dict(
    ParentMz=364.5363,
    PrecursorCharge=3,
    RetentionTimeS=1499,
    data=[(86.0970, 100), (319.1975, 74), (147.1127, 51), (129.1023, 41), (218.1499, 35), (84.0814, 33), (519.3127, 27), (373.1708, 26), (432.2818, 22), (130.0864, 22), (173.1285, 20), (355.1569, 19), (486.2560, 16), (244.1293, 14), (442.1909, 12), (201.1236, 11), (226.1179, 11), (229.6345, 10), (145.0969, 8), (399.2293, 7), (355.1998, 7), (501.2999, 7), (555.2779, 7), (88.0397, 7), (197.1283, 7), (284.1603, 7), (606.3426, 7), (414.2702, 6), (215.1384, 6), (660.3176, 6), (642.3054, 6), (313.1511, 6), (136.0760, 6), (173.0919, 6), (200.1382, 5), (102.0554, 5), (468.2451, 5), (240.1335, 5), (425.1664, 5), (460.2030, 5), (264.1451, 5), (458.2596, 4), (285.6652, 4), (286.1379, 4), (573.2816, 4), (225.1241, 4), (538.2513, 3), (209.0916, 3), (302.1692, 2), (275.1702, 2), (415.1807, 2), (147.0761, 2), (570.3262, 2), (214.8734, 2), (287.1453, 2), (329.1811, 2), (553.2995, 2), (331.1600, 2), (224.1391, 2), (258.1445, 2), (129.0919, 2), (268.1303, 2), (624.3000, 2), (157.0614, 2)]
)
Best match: DKELSSLTAK 0.99
Modified residues: none; Chemical formula: C46H82N12O18; Calculated mass: 1090.5870 Da; Precursor error: +0.1 ppm; Matched intensity: 82%; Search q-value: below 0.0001; Neutral mass: 1090.587 Da
Fragment ions: 147.1127 y1, 218.1499 y2, 319.1975 y3, 432.2818 y4, 519.3127 y5, 606.3426 y6, 244.1293 b2, 373.1708 b3, 486.2560 b4, 573.2816 b5, 287.1453 b5 2+, 660.3176 b6, 129.1023 y1-H2O, 130.0864 y1-NH3, 200.1382 y2-H2O, 201.1236 y2-NH3, 302.1692 y3-NH3, 414.2702 y4-H2O, 501.2999 y5-H2O, 226.1179 b2-H2O, 355.1569 b3-H2O, 468.2451 b4-H2O, 555.2779 b5-H2O, 642.3054 b6-H2O, 88.0397 a1, 458.2596 a4, 145.0969 internal TA-CO, 173.0919 internal TA, 197.1283 internal LT-H2O, 215.1384 internal LT, 240.1335 internal KE-H2O, 258.1445 internal KE, 84.0814 immonium K-NH3, 86.0970 immonium L/I, 102.0554 immonium E

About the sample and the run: The sample was taken from Nasonia vitripennis. Protein cleavage by trypsin. The mass spectrometer was Q Exactive HF.